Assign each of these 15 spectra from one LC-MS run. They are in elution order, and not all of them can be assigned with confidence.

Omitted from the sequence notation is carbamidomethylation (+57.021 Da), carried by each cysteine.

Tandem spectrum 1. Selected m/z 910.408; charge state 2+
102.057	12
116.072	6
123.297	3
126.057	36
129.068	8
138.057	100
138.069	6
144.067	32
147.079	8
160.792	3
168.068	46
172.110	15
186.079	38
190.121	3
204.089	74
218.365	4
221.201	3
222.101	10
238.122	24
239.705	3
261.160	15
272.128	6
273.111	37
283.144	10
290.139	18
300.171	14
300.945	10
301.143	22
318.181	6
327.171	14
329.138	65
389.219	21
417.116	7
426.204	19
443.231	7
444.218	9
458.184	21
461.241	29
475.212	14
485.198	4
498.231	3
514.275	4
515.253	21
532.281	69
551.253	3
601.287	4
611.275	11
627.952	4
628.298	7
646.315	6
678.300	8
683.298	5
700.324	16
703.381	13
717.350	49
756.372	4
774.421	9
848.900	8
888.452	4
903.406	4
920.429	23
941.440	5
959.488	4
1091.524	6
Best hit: none found

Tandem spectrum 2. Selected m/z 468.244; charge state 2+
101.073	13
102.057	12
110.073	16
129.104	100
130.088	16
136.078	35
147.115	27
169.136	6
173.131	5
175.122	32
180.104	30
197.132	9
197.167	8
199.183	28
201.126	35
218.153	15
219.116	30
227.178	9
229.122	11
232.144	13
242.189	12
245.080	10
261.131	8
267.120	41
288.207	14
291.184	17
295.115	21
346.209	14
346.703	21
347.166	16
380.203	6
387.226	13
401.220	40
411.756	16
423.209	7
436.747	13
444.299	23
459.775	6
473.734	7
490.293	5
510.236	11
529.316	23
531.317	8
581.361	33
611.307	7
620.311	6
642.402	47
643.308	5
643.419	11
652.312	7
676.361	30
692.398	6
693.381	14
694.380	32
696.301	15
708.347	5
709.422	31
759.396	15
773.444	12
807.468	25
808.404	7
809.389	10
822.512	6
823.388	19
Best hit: not identified

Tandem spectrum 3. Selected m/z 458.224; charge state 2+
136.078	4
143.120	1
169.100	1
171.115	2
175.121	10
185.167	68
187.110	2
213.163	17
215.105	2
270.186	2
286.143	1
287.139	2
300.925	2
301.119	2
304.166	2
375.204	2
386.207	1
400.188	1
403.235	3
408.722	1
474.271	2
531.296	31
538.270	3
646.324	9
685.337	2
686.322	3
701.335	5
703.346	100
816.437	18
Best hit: VDYYAER
Confidence: good, 90%
Labelled peaks: y1 = 175.121 | y5 = 701.335 | imm. Y = 136.078 | y4 = 538.270 | y3 = 375.204 | y2 = 304.166 | y2-NH3 = 287.139 | a2 = 187.110 | b2 = 215.105

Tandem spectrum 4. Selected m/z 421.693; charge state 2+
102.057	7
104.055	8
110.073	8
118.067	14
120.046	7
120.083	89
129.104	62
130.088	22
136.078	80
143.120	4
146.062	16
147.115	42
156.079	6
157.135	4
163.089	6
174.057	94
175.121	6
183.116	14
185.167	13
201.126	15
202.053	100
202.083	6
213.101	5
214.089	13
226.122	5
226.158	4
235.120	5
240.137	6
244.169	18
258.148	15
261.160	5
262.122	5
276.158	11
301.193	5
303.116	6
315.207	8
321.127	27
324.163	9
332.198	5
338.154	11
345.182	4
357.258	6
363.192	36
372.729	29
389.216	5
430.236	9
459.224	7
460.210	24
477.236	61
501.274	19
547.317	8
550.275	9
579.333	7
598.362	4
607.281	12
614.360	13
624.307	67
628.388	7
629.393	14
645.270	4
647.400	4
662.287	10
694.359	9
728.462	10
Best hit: none found

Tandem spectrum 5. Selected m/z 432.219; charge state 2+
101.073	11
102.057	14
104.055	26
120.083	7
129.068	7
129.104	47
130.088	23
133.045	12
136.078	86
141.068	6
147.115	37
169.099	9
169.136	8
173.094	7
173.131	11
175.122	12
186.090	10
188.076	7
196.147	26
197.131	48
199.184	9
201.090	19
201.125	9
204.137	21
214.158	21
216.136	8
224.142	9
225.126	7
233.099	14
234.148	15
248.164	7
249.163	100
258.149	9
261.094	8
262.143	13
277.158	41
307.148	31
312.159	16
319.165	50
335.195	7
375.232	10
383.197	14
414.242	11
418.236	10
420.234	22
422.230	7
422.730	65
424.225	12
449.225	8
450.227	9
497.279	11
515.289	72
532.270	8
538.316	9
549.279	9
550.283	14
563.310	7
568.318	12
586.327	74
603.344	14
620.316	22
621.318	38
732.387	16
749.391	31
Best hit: MEEVLDK
Confidence: tentative, 45%
Also possible: something unlisted (tentative, 55%)
Labelled peaks: y1-H2O = 129.104 | y1 = 147.115 | imm. M = 104.055 | y1-NH3 = 130.088 | y6 = 732.387 | a2 = 233.099 | imm. E = 102.057 | y5 = 603.344 | y2 = 262.143 | y3 = 375.232 | b2 = 261.094

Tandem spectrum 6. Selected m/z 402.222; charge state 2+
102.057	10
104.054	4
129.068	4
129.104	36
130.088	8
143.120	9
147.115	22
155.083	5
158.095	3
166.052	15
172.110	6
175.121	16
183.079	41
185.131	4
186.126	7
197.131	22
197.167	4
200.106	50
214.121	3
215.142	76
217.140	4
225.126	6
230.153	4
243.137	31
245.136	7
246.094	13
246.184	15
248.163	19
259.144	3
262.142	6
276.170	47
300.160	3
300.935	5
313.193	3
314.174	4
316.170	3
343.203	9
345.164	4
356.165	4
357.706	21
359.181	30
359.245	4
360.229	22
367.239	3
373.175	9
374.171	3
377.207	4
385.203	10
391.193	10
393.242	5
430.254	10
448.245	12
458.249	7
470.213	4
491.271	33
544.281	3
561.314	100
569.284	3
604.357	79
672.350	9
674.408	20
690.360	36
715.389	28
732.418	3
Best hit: LEGLDTR
Confidence: good, 85%
Also possible: something unlisted (speculative, 15%)
Protein: UPF0637 protein RAK27_16230 (RAK27_16230, A0AAW9K660)
Labelled peaks: a2 = 215.142 | y2 = 276.170 | b2 = 243.137 | y1 = 175.121 | imm. E = 102.057 | b2-H2O = 225.126 | y5-NH3 = 544.281 | y2-NH3 = 259.144 | b3 = 300.160 | y3-NH3 = 374.171 | y1-NH3 = 158.095

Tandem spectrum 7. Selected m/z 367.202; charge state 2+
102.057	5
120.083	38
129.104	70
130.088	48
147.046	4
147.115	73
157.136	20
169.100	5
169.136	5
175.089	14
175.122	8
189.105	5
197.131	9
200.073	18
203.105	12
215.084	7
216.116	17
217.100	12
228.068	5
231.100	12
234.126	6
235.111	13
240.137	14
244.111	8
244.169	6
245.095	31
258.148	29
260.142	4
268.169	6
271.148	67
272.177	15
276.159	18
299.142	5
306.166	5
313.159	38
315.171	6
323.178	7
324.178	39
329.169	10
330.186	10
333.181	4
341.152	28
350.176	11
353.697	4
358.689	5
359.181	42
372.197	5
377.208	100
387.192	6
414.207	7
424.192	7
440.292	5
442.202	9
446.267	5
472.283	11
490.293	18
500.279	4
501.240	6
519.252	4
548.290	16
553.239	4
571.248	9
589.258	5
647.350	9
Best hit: unknown

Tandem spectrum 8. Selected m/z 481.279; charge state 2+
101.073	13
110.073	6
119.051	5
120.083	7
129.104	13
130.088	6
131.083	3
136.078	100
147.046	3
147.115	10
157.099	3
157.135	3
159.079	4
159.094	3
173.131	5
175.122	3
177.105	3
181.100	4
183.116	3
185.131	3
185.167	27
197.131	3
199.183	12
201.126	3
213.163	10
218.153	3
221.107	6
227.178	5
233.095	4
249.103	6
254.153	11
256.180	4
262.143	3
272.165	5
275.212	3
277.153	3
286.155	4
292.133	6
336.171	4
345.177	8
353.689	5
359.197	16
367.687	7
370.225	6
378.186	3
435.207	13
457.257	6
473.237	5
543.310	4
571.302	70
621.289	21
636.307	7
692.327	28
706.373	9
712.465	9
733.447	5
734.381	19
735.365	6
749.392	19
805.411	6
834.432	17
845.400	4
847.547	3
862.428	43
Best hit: VIIYNPDK
Confidence: good, 95%
Protein: DUF4865 family protein (RAK27_02140, A0AAW9K211)
Labelled peaks: imm. Y = 136.078 | a2 = 185.167 | y6 = 749.392 | y3 = 359.197 | y1-H2O = 129.104 | y1 = 147.115 | b2 = 213.163 | y5 = 636.307 | y1-NH3 = 130.088 | y4 = 473.237 | y2 = 262.143

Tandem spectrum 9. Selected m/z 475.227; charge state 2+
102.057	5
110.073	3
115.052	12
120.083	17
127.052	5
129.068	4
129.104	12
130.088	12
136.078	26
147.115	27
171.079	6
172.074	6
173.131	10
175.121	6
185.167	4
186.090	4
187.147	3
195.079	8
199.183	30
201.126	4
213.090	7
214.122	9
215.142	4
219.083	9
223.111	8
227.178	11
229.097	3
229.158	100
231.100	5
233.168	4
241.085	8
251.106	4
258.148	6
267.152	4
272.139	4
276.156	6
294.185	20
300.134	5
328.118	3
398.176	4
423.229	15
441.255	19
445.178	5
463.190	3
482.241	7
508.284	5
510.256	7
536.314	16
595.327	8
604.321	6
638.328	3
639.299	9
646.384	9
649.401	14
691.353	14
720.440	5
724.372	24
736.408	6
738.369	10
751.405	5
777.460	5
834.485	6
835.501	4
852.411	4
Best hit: EESYFFK
Confidence: good, 95%
Labelled peaks: y1 = 147.115 | imm. Y = 136.078 | y2 = 294.185 | y3 = 441.255 | imm. F = 120.083 | y5 = 691.353 | y1-H2O = 129.104 | y1-NH3 = 130.088 | b2-H2O = 241.085 | y4 = 604.321 | a2 = 231.100 | a1 = 102.057 | internal SYF = 398.176 | b3-H2O = 328.118
Further peaks fit a co-eluting peptide: GGGGALLFEK, charge 2, m/z 474.77; its peaks: b2 = 115.052 | b3 = 172.074 | b4 = 229.097 | b5 = 300.134 | y3 = 423.229 | y4 = 536.314 | y5 = 649.401 | y6 = 720.440 | y7 = 777.460 | y8 = 834.485

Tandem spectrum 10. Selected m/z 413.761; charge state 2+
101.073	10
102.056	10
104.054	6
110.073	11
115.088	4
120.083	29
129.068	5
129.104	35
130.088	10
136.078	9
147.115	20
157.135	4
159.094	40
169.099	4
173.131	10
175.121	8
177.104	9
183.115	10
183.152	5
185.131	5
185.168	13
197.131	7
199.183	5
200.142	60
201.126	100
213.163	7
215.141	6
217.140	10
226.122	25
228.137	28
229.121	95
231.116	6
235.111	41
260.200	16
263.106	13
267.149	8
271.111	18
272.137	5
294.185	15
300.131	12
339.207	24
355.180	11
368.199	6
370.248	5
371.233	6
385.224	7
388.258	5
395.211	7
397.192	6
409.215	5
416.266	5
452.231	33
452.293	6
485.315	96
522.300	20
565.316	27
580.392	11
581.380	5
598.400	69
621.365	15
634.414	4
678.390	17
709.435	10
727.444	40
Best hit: VELPQLK
Confidence: firm, 98%
Protein: Lipoprotein (RAK27_10990, A0AAW9JR54)
Labelled peaks: a2 = 201.126 | y4 = 485.315 | b2 = 229.121 | y5 = 598.400 | y6 = 727.444 | y1-H2O = 129.104 | internal LPQ = 339.207 | y1 = 147.115 | y2 = 260.200 | imm. E = 102.056 | imm. Q = 101.073 | y6-H2O = 709.435 | y1-NH3 = 130.088 | internal LPQL = 452.293 | y3-NH3 = 371.233 | y3-H2O = 370.248 | y3 = 388.258

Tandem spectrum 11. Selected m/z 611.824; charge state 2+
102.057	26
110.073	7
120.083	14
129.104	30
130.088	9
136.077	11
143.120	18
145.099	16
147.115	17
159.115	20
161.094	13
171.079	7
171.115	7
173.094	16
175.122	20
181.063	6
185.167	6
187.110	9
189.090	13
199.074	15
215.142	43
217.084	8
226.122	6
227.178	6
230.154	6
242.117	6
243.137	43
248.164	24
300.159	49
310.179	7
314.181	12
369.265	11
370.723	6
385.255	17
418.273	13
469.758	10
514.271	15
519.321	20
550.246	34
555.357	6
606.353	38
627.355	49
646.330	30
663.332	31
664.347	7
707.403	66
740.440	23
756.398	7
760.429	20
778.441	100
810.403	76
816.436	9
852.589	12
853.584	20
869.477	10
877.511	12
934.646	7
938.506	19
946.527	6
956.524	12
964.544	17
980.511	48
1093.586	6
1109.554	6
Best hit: LEGIFLSCQR
Confidence: firm, 98%
Protein: Probable tRNA sulfurtransferase (thiI, A0AAW9JY19)
Labelled peaks: y6 = 810.403 | b3 = 300.159 | y8 = 980.511 | a2 = 215.142 | b2 = 243.137 | y4 = 550.246 | y5 = 663.332 | imm. E = 102.057 | y1 = 175.122 | b7 = 760.429 | imm. F = 120.083 | y9 = 1109.554
Further peaks fit a co-eluting peptide: ANKAELIESVATSTGLTK, charge 3, m/z 611.68; its peaks: y1 = 147.115 | y2 = 248.164 | y4 = 418.273 | b5 = 514.271 | y5 = 519.321 | y6 = 606.353 | b6 = 627.355 | y7 = 707.403 | b7 = 740.440 | y8 = 778.441 | y9 = 877.511 | y10 = 964.544 | y11 = 1093.586

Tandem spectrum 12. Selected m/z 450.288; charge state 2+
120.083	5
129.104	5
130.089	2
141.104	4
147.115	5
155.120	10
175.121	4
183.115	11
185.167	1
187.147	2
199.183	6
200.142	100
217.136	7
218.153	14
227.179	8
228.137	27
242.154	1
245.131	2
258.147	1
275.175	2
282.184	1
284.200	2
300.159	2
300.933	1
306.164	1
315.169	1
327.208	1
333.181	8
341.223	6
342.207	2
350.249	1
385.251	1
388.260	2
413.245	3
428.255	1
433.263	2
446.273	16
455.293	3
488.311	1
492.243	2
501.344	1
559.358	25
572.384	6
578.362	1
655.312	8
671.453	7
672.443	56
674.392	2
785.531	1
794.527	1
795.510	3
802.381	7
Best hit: NILLLDAK
Confidence: fair, 80%
Also possible: something unlisted (speculative, 20%)
Labelled peaks: a2 = 200.142 | y6 = 672.443 | b2 = 228.137 | y5 = 559.358 | y2 = 218.153 | y3 = 333.181 | internal IL = 227.179 | internal IL-CO = 199.183 | b3 = 341.223 | y1-H2O = 129.104 | y1 = 147.115 | internal LLLD = 455.293 | internal LLDA = 413.245 | internal LLD = 342.207 | internal LDA = 300.159 | y1-NH3 = 130.089 | y3-H2O = 315.169 | y4-H2O = 428.255 | y7 = 785.531

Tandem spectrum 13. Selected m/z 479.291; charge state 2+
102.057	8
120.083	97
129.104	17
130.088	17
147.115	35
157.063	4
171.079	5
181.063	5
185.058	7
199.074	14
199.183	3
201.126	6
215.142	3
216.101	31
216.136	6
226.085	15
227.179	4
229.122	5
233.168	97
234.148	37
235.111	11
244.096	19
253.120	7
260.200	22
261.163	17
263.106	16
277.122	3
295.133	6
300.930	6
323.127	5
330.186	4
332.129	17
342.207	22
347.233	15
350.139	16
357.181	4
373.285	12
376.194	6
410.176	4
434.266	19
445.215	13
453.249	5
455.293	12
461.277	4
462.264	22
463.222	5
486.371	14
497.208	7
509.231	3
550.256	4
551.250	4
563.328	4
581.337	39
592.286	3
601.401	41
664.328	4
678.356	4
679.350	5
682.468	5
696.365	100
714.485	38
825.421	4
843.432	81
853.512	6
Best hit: NEIDILLK
Confidence: tentative, 50%
Also possible: NEDIILLK (speculative, 25%); something unlisted (speculative, 25%)
The peaks leave doubt about the order of one residue pair.
Labelled peaks, assuming the first: y5 = 601.401 | y6 = 714.485 | y1 = 147.115 | a2 = 216.101 | y2 = 260.200 | internal IDI = 342.207 | b2 = 244.096 | y1-NH3 = 130.088 | y1-H2O = 129.104 | b2-H2O = 226.085 | y4 = 486.371 | internal IDIL = 455.293 | y3 = 373.285 | imm. E = 102.057 | b3 = 357.181

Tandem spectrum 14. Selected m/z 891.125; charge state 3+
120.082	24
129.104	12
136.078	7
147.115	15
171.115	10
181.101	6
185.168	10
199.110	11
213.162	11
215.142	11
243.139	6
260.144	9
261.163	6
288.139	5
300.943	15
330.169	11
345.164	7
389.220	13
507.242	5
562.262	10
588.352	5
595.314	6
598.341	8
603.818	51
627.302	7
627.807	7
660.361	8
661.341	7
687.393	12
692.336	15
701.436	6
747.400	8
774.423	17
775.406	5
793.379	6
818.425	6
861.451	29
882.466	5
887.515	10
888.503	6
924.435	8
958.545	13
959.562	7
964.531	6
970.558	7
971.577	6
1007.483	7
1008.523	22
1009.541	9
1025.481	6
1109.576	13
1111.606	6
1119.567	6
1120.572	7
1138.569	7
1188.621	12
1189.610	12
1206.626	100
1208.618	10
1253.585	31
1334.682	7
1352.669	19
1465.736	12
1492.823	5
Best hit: DKSDFVTMTLDVLPTFSSGQLNQK
Confidence: firm, 99%
Protein: NAD(P)/FAD-dependent oxidoreductase (RAK27_01100, A0AAW9JRN5)
Labelled peaks: y11 = 1206.626 | y11 2+ = 603.818 | b11 = 1253.585 | y8 = 861.451 | imm. F = 120.082 | y9 = 1008.523 | b12 = 1352.669 | y7 = 774.423 | y1 = 147.115 | b6 = 692.336 | y10 = 1109.576 | y3 = 389.220 | b13 = 1465.736 | y11-H2O = 1188.621 | y6 = 687.393 | y11-NH3 = 1189.610 | y1-H2O = 129.104 | internal PT = 199.110 | internal VL = 213.162 | internal TLD = 330.169 | internal TL = 215.142 | internal PT-CO = 171.115 | internal VL-CO = 185.168 | b8 = 924.435 | y12 2+ = 660.361 | b11 2+ isotope = 627.807 | b10 = 1138.569 | b11 2+ = 627.302 | y4-NH3 2+ = 243.139 | internal PT-H2O = 181.101 | y11-NH3 2+ = 595.314 | b9 = 1025.481 | b7 = 793.379

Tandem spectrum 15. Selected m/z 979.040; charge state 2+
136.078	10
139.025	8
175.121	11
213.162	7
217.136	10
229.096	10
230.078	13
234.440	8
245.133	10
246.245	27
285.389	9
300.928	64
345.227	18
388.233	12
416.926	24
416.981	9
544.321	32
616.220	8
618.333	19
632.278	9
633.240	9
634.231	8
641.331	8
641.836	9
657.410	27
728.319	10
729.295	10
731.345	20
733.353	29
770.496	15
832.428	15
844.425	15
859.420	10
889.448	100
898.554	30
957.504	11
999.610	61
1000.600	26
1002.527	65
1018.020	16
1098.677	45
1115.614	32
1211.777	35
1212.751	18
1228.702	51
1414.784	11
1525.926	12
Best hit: no confident match
A peptide near this m/z would explain some peaks: GQDPFSVLLLGVDTGDLGR, charge 2, m/z 980.03; its peaks: y1 = 175.121 | y3 = 345.227 | b8 = 844.425 | b9 = 957.504 | y10 = 1002.527 | y14 = 1414.784

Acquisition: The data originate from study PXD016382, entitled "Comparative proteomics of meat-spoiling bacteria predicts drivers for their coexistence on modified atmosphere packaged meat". Sample conditions: material: bacterial cells; medium: meat simulation medium; time: exponential growth phase. The proteins underwent trypsin digestion. The spectra come from Q Exactive HF-X, and fragmentation was by HCD.